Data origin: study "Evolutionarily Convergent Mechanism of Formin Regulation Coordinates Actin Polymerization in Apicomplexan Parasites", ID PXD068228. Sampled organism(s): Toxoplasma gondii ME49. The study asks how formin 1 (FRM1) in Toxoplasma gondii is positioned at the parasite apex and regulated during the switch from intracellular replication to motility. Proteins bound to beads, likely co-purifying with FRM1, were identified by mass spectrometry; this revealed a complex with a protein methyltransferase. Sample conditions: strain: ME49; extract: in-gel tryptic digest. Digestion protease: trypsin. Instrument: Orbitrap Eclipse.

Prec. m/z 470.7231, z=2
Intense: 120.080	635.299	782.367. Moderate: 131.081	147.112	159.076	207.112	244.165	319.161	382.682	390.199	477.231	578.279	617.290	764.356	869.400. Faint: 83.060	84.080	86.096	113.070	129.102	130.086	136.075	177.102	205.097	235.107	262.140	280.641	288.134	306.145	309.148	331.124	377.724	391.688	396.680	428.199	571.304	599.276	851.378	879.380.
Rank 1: ASFGTSAGDK [99%]
Elemental formula: C39H61N11O16 | Explained intensity: 91% | Measured neutral mass: 939.432 Da | Residues the ladder does not order: none
Fragment matches:
ion	m/z
y7	635.299
imm F	120.080
y8	782.367
internal SF-CO	207.112
y6	578.279
a2	131.081
y5	477.231
b2	159.076
y8-H2O++	382.682
y7-H2O	617.290
y3	319.161
y9	869.400
y4	390.199
y8-H2O	764.356
y1	147.112
internal FG	205.097
y1-H2O	129.102
b3-H2O	288.134
y8++	391.688
y1-NH3	130.086
internal FG-CO	177.102
y2	262.140
internal SF	235.107
y7-H2O++	309.148
y6-H2O++	280.641
imm K-NH3	84.080
internal SAGD	331.124
b3	306.145